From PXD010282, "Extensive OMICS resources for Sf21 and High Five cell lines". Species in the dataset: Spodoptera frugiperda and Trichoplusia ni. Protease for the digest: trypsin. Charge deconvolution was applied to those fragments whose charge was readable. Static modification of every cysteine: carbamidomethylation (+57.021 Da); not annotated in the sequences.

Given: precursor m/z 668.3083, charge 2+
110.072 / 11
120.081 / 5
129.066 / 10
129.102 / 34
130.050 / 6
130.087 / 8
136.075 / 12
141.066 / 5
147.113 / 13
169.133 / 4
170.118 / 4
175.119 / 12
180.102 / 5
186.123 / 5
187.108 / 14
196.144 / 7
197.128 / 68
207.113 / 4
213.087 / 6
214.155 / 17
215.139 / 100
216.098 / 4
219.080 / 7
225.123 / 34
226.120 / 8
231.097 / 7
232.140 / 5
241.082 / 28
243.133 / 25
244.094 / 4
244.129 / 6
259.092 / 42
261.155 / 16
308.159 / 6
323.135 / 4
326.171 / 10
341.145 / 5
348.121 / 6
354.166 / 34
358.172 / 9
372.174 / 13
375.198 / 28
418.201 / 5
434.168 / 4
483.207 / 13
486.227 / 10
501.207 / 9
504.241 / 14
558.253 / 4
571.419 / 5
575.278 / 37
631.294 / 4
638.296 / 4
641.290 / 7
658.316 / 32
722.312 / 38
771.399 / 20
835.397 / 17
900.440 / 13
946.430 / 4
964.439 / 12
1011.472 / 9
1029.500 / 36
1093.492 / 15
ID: ELEEIM(+15.99)AENNK (prob. 0.99)
Precursor mass error: -0.3 ppm; Matched intensity: 66%; Bond coverage: 9 of 10; Residues the ladder does not order: E1-L2
Annotated peaks:
y1-H2O 129.102
y1-NH3 130.087
y1 147.113
a2 215.139
internal EN-CO 216.098
internal M(+15.99)A 219.080
b2-H2O 225.123
internal EE-CO 231.097
internal EE-H2O 241.082
b2 243.133
internal EN 244.094
y2-NH3 244.129
internal EE 259.092
y2 261.155
internal M(+15.99)AE 348.121
b3-H2O 354.166
y3-NH3 358.172
b3 372.174
y3 375.198
y7^2 418.201
b4-H2O 483.207
y4-H2O 486.227
y4 504.241
y5-NH3 558.253
y5 575.278
y6-CH4SO 658.316
y6 722.312
y7-CH4SO 771.399
y7 835.397
y8-CH4SO 900.440
y8-H2O 946.430
y8 964.439